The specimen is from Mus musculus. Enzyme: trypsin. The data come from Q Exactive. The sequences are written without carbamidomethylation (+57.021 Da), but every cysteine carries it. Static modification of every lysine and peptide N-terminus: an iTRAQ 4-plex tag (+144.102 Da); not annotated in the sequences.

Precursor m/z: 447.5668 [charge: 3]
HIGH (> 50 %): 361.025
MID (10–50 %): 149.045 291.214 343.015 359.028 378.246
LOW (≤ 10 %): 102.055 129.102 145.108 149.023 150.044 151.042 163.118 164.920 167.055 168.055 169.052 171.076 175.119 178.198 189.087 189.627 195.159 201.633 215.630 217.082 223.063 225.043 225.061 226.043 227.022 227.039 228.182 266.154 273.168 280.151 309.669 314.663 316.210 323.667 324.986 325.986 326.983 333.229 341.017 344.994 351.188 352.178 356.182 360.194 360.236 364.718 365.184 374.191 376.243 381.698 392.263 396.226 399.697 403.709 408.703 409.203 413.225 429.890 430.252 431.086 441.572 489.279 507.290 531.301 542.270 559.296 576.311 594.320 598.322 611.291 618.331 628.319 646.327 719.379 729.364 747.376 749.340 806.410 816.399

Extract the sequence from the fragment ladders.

With a charge of 3+, the precursor at m/z 447.5668 amounts to 1339.679 Da as a neutral molecule.

Take water plus a proton (19.018) as the start and read the y series from the C-terminus:
y1 291.214: +272.196 = K(+144.10)
y2 378.246: +87.032 = S
y3 507.290: +129.044 = E
y4 594.320: +87.030 = S
The gap from the last y ion to the whole peptide (MH+) is 746.37, which corresponds to a gap (residues unknown)

Reading the b ions from the N-terminus, with a proton (1.007) as the start:
b2 430.252: +429.245 = a gap that could be E + R, or V + W, after taking off the terminal +144.10
b3 559.296: +129.044 = E
b4 646.327: +87.031 = S
b5 747.376: +101.049 = T

That gives [429.245]ESTSESK; these steps do not settle the rest.

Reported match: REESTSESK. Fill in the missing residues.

429.245: [+144.1021]-RE, 429.246 by calculation
Whole peptide: calculated 1339.682 Da, measured 1339.679.

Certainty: 99%
Interpreted peaks:
mz,ion
291.214,y1
378.246,y2
189.627,y2²⁺
507.290,y3
594.320,y4
430.252,b2
215.630,b2²⁺
559.296,b3
280.151,b3²⁺
646.327,b4
323.667,b4²⁺
747.376,b5
374.191,b5²⁺
360.236,y2-H2O
489.279,y3-H2O
576.311,y4-H2O
413.225,b2-NH3
542.270,b3-NH3
628.319,b4-H2O
314.663,b4-H2O²⁺
729.364,b5-H2O
365.184,b5-H2O²⁺
816.399,b6-H2O
408.703,b6-H2O²⁺
531.301,a3
618.331,a4
719.379,a5
102.055,imm E
145.108,whole tag